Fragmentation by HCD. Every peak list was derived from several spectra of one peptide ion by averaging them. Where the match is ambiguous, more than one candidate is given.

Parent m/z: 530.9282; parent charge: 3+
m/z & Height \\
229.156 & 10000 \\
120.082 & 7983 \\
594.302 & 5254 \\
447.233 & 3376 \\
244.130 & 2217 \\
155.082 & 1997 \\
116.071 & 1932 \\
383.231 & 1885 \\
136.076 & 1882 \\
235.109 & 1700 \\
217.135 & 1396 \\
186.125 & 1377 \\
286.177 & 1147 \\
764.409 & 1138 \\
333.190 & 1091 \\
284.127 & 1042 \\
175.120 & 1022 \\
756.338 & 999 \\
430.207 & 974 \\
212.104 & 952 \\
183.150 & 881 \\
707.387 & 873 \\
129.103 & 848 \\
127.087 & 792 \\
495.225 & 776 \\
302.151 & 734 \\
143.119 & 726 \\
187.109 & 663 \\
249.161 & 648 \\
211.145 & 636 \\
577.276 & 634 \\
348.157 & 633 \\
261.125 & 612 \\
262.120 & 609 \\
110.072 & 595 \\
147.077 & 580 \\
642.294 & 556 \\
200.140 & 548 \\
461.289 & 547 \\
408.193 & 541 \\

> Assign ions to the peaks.
m/z 175.12: y1
m/z 333.19: y3
m/z 447.23: y4
m/z 594.30: y5
m/z 707.39: y6
m/z 764.41: y7
m/z 348.16: b3
m/z 495.23: b4
m/z 642.29: b5
m/z 756.34: b6
m/z 430.21: y4-17
m/z 577.28: y5-17
m/z 261.13: int. PY
m/z 262.12: int. FN
m/z 408.19: int. PYF
m/z 120.08: immonium F
m/z 136.08: immonium Y

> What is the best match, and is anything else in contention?
SPYFFNAGLFNTGR (prob. 0.99)